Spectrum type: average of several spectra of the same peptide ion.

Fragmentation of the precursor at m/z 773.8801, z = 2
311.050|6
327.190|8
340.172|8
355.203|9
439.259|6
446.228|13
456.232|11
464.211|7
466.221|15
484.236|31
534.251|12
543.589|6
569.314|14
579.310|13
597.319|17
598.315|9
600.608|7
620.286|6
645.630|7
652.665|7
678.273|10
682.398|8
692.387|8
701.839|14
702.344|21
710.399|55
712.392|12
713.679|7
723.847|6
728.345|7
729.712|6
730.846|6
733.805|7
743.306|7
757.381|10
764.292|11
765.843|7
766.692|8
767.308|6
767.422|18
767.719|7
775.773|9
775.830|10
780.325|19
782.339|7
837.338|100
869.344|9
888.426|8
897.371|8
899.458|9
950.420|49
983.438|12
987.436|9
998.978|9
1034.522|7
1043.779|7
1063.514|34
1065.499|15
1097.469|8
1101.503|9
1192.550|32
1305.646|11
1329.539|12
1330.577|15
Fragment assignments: 837.338: y8, 710.399: b7, 950.420: y9, 1063.514: y10, 1192.550: y11, 484.236: b5, 702.344: y13++ iso1, 780.325: y7, 767.422: b8, 597.319: b6, 466.221: b5-H2O, 701.839: y13++, 446.228: y4, 579.310: b6-H2O, 1305.646: y12, 355.203: b4, 598.315: b6 iso1, 1101.503: b11, 682.398: a7, 692.387: b7-H2O, 620.286: y6
Proposed peptides:
* SGPIEILGC[Carbamidomethyl]SSPSSR (0.99)
Modifications: carbamidomethylation on C9
Chemical formula: C63H107N19O24S
Share of listed intensity explained: 57%
Backbone bonds with an ion: 9 of 14
Order taken from the database: S1-G2, P12-R15

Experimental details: Biological source: Zea mays. Peptides were fragmented with CID.